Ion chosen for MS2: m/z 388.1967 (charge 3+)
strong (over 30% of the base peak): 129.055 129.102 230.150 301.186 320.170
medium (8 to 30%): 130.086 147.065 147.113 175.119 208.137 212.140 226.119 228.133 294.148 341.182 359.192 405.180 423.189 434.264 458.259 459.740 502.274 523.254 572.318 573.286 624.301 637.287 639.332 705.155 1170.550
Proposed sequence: TKAPQDVEM(+15.99)K
ID confidence: near certain
Mods: oxidation on M9 | Calculated mass: 1161.5700 Da | Mass error: -1.5 ppm | Intensity explained: 51% | Cleavages seen: 6 of 9 | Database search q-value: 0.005 | Protein match: Uncharacterized protein C11orf98 (C11orf98, E9PRG8) | Residues: 108-117 | Measured neutral mass: 1161.568 Da | Stretches of unproven order: T1-K2, P4-Q5, D6-V7
Peak labels:
- y1-H2O, 129.102
- b2, 230.150
- b3, 301.186
- y3, 423.189
- y3-H2O, 405.180
- y2, 294.148
- y5-CH4SO, 573.286
- y1, 147.113
- y1-NH3, 130.086
- y3-CH4SO, 359.192
- y5, 637.287
- b2-H2O, 212.140
- y4-CH4SO, 458.259
- b6-NH3, 624.301

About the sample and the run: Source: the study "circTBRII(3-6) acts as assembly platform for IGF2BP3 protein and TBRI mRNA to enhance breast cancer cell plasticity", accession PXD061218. Source organism: Homo sapiens. Recorded for this sample: strain: MDA-MB-231; material: cell lysate; extract: RNA pull-down with biotinylated antisense probe, on-bead tryptic digest. enzyme=trypsin. Fragmentation: HCD; instrument: Orbitrap Exploris 480.